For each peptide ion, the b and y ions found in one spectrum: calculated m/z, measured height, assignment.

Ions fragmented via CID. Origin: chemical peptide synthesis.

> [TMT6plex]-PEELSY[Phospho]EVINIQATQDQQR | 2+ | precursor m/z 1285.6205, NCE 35
    431.2361,37 = y3
    456.2656,16 = b2
    544.2782,3 = y9(2+)
    546.2631,9 = y4
    585.3082,34 = b3
    601.2996,1 = y10(2+)
    657.8417,6 = y11(2+)
    674.3217,10 = y5
    698.3922,31 = b4
    707.3759,2 = y12(2+)
    771.8972,2 = y13(2+)
    775.3693,25 = y6
    785.4243,16 = b5
    846.4064,47 = y7
    893.4120,1 = y14(2+)
    936.9280,4 = y15(2+)
    974.4650,56 = y8
    993.4700,1 = y16(2+)
    1028.4539,13 = b6
    1057.9913,5 = y17(2+)
    1087.5491,42 = y9
    1122.5127,4 = y18(2+)
    1157.4965,50 = b7
    1201.5920,100 = y10
    1256.5649,69 = b8
    1314.6760,47 = y11
    1369.6489,83 = b9
    1413.7445,26 = y12
    1483.6919,37 = b10
    1542.7871,10 = y13
    1596.7760,46 = b11
    1724.8346,24 = b12
    1785.8168,6 = y14
    1795.8717,10 = b13
    1872.8488,13 = y15
    1896.9193,2 = b14
    1985.9329,10 = y16

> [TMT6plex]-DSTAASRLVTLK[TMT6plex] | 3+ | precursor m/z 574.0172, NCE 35
    188.6415,2 = y1(2+)
    295.7074,1 = y3(2+)
    345.1971,21 = b1
    376.2757,51 = y1
    432.2292,5 = b2
    459.7458,60 = b7(2+)
    479.8342,4 = y6(2+)
    489.3598,32 = y2
    516.2878,10 = b8(2+)
    523.3502,5 = y7(2+)
    533.2769,8 = b3
    565.8220,5 = b9(2+)
    590.4075,57 = y3
    594.3873,17 = y9(2+)
    604.3140,24 = b4
    616.3458,13 = b10(2+)
    644.9111,8 = y10(2+)
    672.8879,13 = b11(2+)
    675.3511,32 = b5
    688.4271,100 = y11(2+)
    689.4759,54 = y4
    762.3831,14 = b6
    802.5599,35 = y5
    1031.5682,1 = b8
    1130.6367,2 = b9
    1187.7673,1 = y9
    1344.7684,1 = b11

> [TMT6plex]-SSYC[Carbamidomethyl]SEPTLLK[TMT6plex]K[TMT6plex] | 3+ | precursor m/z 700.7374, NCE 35
    317.2022,4 = b1
    367.2704,3 = y2(2+)
    376.2757,13 = y1
    404.2343,3 = b2
    423.8125,7 = y3(2+)
    480.3545,10 = y4(2+)
    530.8784,1 = y5(2+)
    567.2976,7 = b3
    579.4047,100 = y6(2+)
    643.9260,3 = y7(2+)
    687.4421,7 = y8(2+)
    727.3282,7 = b4
    733.5336,13 = y2
    767.4574,11 = y9(2+)
    814.3603,8 = b5
    846.6177,11 = y3
    848.9890,11 = y10(2+)
    862.9683,19 = b11(2+)
    892.5051,17 = y11(2+)
    943.4029,46 = b6
    959.7018,3 = y4
    1060.7494,3 = y5
    1141.5033,4 = b8
    1157.8022,12 = y6
    1254.5874,3 = b9
    1367.6714,3 = b10
    1373.8768,1 = y8

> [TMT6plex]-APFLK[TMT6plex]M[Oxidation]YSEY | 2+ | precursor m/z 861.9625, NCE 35
    301.2073,62 = b1
    311.1237,1 = y2
    398.1558,3 = y3
    508.3389,46 = b5(2+)
    545.3285,13 = b3
    561.2191,2 = y4
    581.8566,14 = b6(2+)
    589.8019,4 = y7(2+)
    658.4125,18 = b4
    663.3882,20 = b7(2+)
    706.9042,33 = b8(2+)
    708.2545,3 = y5
    711.8625,41 = y9(2+)
    771.4255,100 = b9(2+)
    1015.6705,13 = b5
    1065.5125,16 = y6
    1162.7058,2 = b6
    1178.5964,14 = y7
    1325.6649,3 = y8
    1422.7177,91 = y9

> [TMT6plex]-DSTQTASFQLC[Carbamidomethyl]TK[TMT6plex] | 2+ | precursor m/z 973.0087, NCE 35
    345.1971,27 = b1
    376.2757,25 = y1
    432.2292,12 = b2
    477.3234,24 = y2
    533.2769,20 = b3
    637.3541,64 = y3
    642.8446,9 = y9(2+)
    661.3354,44 = b4
    706.8739,1 = y10(2+)
    750.4381,58 = y4
    762.3831,43 = b5
    800.9138,3 = y12(2+)
    833.4202,60 = b6
    878.4967,49 = y5
    920.4523,44 = b7
    1025.5651,50 = y6
    1067.5206,24 = b8
    1112.5972,100 = y7
    1183.6343,63 = y8
    1195.5792,56 = b9
    1284.6819,61 = y9
    1308.6633,36 = b10
    1412.7405,21 = y10
    1468.6940,16 = b11
    1513.7882,16 = y11
    1569.7417,11 = b12
    1600.8202,31 = y12

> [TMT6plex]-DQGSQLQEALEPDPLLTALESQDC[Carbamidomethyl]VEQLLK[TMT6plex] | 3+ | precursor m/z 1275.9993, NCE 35
    376.2757,8 = y1
    489.3598,3 = y2
    602.4438,3 = y3
    730.5024,3 = y4
    745.3678,2 = b5
    858.4518,3 = b6
    859.5450,7 = y5
    958.6135,2 = y6
    986.5104,3 = b7
    988.5322,1 = y15(2+)
    1093.6006,6 = y17(2+)
    1115.5530,8 = b8
    1118.6440,5 = y7
    1186.5901,10 = b9
    1199.6405,100 = y19(2+)
    1233.6710,11 = y8
    1264.1617,20 = y20(2+)
    1299.6742,34 = b10
    1320.7039,6 = y21(2+)
    1356.2224,8 = y22(2+)
    1361.7296,2 = y9
    1420.7437,2 = y23(2+)
    1428.7168,76 = b11
    1448.7616,10 = y10
    1541.3149,1 = y25(2+)
    1577.8042,3 = y11
    1640.7965,3 = b13
    1690.8883,2 = y12
    1850.9333,1 = b15
    1862.9731,1 = y14

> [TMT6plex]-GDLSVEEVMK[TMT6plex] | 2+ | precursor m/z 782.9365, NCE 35
    287.1917,5 = b1
    376.2757,47 = y1
    402.2186,100 = b2
    507.3162,61 = y2
    515.3027,26 = b3
    602.3347,42 = b4
    606.3846,52 = y3
    701.4031,36 = b5
    735.4272,42 = y4
    830.4457,53 = b6
    864.4698,54 = y5
    959.4883,94 = b7
    963.5382,41 = y6
    1050.5703,62 = y7
    1058.5568,59 = b8
    1163.6543,81 = y8
    1189.5972,39 = b9
    1278.6813,6 = y9

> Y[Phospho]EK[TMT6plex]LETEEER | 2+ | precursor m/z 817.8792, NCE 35
    304.1616,70 = y2
    373.0795,5 = b2
    433.2041,44 = y3
    453.2142,3 = y7(2+)
    537.2595,1 = b6(2+)
    562.2467,17 = y4
    601.7808,9 = b7(2+)
    631.8431,83 = y8(2+)
    663.2944,100 = y5
    666.3021,4 = b8(2+)
    696.3644,9 = y9(2+)
    730.3374,60 = b3
    792.3370,43 = y6
    843.4215,40 = b4
    905.4211,33 = y7
    972.4641,94 = b5
    1073.5117,4 = b6
    1202.5543,27 = b7
    1262.6790,3 = y8
    1331.5969,65 = b8
    1391.7216,1 = y9
    1460.6395,51 = b9